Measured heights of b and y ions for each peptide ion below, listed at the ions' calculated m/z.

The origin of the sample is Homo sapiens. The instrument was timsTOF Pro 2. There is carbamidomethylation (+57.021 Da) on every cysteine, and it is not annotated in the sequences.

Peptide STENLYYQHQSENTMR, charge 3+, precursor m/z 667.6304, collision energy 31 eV
433.195	678	y(7)^2+
501.725	772	y(8)^2+
545.257	559	b(5)
728.817	648	y(11)^2+
737.325	786	y(6)
785.359	628	y(12)^2+
842.381	668	y(13)^2+
865.383	603	y(7)
906.902	999	y(14)^2+
1351.591	391	b(11)

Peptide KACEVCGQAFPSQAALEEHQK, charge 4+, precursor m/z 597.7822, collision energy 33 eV
275.171	98	y(2)
360.170	400	b(3)
392.203	485	y(6)^2+
412.230	283	y(3)
463.241	482	y(8)^2+
467.199	547	b(8)^2+
489.213	417	b(4)
502.718	599	b(9)^2+
527.270	550	y(9)^2+
541.273	420	y(4)
570.786	537	y(10)^2+
588.281	908	b(5)
619.312	524	y(11)^2+
670.315	488	y(5)
692.846	999	y(12)^2+
728.365	364	y(13)^2+
748.312	612	b(6)
783.400	761	y(6)
805.333	674	b(7)
820.905	436	y(15)^2+
854.437	312	y(7)
924.424	312	b(17)^2+
925.474	638	y(8)
933.392	260	b(8)
950.455	303	y(17)^2+
1004.429	273	b(9)
1053.532	257	y(9)
1140.564	384	y(10)
1151.497	199	b(10)
1237.617	179	y(11)

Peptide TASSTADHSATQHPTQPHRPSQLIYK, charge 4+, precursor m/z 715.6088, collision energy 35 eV
310.176	826	y(2)
347.156	980	b(4)
536.344	538	y(4)
648.284	999	b(13)^2+
782.933	941	y(13)^2+
966.016	833	y(16)^2+
1030.444	692	b(11)
1238.700	468	y(10)
1564.859	250	y(13)

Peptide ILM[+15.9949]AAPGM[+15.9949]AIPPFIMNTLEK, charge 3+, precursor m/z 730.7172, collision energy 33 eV
445.248	706	b(4)
516.285	692	b(5)
595.318	999	y(10)^2+
670.359	414	b(7)
817.395	637	b(8)
888.432	567	b(9)
982.488	455	y(18)^2+
1001.516	460	b(10)
1092.576	270	y(9)
1189.629	455	y(10)

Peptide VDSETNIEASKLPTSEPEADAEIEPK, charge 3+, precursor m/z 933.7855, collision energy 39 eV
373.208	245	y(3)
431.177	667	b(4)
486.292	304	y(4)
532.225	932	b(5)
549.769	611	y(10)^2+
587.783	422	b(11)^2+
614.291	476	y(11)^2+
615.335	132	y(5)
644.325	290	b(12)^2+
646.268	408	b(6)
686.372	293	y(6)
708.330	557	y(13)^2+
756.857	999	y(14)^2+
759.352	405	b(7)
801.399	253	y(7)
813.399	484	y(15)^2+
851.413	459	b(16)^2+
872.436	369	y(8)
877.446	194	y(16)^2+
888.395	265	b(8)
920.962	456	y(17)^2+
956.481	326	y(18)^2+
959.432	338	b(9)
964.460	225	b(18)^2+
1021.002	371	y(19)^2+
1077.544	402	y(20)^2+
1098.531	515	y(10)
1157.532	208	b(22)^2+
1185.090	239	y(22)^2+
1227.574	205	y(11)
1287.643	428	b(12)
1314.606	448	y(12)
1350.640	459	y(25)^2+
1415.654	127	y(13)

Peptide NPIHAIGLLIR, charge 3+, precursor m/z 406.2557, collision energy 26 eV
288.203	399	y(2)
401.287	410	y(3)
446.790	406	y(8)^2+
514.371	309	y(4)
551.858	391	y(10)^2+
571.393	999	y(5)
646.367	100	b(6)
684.477	529	y(6)
755.514	437	y(7)
892.573	225	y(8)
1005.657	154	y(9)

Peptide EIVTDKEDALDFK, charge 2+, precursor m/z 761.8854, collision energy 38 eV
243.134	588	b(2)
294.181	638	y(2)
342.202	852	b(3)
409.208	504	y(3)
443.250	445	b(4)
522.292	558	y(4)
558.277	239	b(5)
593.329	999	y(5)
708.356	462	y(6)
815.415	445	b(7)
837.399	625	y(7)
930.441	340	b(8)
965.494	445	y(8)
1001.479	306	b(9)
1080.521	508	y(9)
1181.568	588	y(10)
1229.590	214	b(11)
1280.637	323	y(11)